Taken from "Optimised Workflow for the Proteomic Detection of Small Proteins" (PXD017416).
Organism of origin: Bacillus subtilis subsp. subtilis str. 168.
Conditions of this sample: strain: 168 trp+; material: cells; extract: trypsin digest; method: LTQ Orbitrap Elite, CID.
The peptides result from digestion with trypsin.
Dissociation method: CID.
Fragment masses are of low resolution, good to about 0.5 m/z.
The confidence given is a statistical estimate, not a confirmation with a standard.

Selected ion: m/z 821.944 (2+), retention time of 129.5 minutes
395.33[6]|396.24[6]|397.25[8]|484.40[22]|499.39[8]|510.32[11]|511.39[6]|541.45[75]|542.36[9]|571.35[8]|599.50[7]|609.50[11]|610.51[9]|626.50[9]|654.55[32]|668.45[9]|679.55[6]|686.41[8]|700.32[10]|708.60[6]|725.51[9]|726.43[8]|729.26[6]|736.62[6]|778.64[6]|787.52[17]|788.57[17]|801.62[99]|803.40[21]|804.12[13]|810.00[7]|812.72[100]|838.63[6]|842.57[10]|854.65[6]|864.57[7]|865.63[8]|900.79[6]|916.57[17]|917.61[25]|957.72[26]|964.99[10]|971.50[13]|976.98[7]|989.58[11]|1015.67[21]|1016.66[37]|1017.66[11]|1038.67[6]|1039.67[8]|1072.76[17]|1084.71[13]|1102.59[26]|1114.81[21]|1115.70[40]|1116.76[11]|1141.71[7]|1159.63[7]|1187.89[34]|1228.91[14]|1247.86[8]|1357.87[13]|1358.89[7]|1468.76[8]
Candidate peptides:
1. IGN(deam)GLDDGVFLGPVIR [fairly high, 90%]
Modifications: deamidation on N3
Elemental formula: C74H119N19O23
Matched intensity: 55%
Bond coverage: 10 of 15
Source protein: Malonate-semialdehyde dehydrogenase (iolA, P42412)
Protein's organism: Bacillus subtilis
Order not fixed by the main ion series: I1-N3, G4-L5, P13-I15
Interpreted peaks:
- 812.72: p-H2O++
- 801.62: y7
- 541.45: y5
- 1187.89: y11
- 654.55: y6
- 1102.59: b11
- 957.72: y9
- 484.40: y4
- 1072.76: y10
- 1357.87: y13
- 971.50: b10-H2O
- 1084.71: b11-H2O
- 989.58: b10
- 842.57: b9
- 542.36: y5 M+1
- 725.51: b8-H2O
- 668.45: b7-H2O
- 686.41: b7
- 1468.76: b15
- 571.35: b6
- 1358.89: y13 M+1
- 1141.71: b12-H2O
- 1159.63: b12
- 679.55: y13++
- 900.79: y8